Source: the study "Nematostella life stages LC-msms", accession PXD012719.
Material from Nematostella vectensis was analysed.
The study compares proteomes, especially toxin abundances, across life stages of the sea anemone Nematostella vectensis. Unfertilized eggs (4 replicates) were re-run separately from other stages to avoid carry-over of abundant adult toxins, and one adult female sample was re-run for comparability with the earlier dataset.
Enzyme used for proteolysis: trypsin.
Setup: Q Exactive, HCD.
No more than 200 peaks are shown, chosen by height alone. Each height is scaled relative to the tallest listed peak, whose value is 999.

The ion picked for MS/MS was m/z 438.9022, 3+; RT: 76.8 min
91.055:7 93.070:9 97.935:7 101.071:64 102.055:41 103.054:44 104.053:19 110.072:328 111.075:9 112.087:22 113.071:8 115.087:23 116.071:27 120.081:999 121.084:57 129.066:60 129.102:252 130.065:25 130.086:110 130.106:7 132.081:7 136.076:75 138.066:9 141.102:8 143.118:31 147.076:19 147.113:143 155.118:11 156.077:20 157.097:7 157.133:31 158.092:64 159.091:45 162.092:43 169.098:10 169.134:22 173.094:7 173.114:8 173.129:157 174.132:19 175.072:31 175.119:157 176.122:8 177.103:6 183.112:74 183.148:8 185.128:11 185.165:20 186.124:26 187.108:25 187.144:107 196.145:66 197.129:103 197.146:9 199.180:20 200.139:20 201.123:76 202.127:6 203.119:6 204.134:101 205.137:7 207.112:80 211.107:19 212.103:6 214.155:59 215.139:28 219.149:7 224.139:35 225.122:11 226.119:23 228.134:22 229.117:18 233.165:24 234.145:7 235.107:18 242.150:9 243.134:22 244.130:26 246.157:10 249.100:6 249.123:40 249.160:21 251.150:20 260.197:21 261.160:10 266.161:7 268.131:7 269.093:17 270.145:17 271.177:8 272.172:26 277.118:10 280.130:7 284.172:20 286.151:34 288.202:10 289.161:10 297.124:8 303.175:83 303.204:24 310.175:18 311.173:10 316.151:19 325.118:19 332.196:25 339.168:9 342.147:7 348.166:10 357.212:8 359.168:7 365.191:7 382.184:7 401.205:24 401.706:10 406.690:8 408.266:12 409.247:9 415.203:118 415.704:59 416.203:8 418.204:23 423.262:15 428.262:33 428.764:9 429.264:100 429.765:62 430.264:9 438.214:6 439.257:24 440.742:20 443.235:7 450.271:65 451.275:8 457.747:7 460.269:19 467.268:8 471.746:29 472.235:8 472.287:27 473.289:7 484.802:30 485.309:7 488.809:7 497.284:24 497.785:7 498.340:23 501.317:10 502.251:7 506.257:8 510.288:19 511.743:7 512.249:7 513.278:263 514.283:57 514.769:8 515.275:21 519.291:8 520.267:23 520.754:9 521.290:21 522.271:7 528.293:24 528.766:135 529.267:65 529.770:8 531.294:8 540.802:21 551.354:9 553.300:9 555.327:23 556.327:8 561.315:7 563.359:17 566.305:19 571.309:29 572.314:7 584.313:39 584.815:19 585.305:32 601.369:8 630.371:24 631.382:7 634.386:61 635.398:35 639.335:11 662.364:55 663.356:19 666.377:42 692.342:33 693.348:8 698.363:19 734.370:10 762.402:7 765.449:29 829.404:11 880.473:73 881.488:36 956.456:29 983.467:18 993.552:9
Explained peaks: 147.113 y1 +K | 310.175 y2 +Y | 423.262 y3 +L | 551.354 y4 +K | 666.377 y5 +D | 765.449 y6 +V | 880.473 y7 +D | 440.742 y7++ | 993.552 y8 +I | 497.284 y8++ | 540.802 y9++ +S | 584.313 y10++ +S | 235.107 b2 +FS | 129.102 y1-H2O | 130.086 y1-NH3 | 147.076 y2-NH3++ | 207.112 a2 | 316.151 internal SID | 357.212 internal DKL | 120.081 imm. F | 136.076 imm. Y | 121.084 imm. F iso1 | 130.106 y1-H2O iso1 | 497.785 y8++ iso1 | 584.815 y10++ iso1
Candidates, best first:
1. FSSIDVDKLYK (prob. 99%)
Modifications: none; Elemental formula: C61H95N13O19; Calculated monoisotopic mass: 1313.6867 Da; Mass error: -1.5 ppm; Protein: GRAM domain-containing protein (NEMVEDRAFT_v1g245645, A7SJE4); Protein positions: 125-135; Order not shown by the fragments: none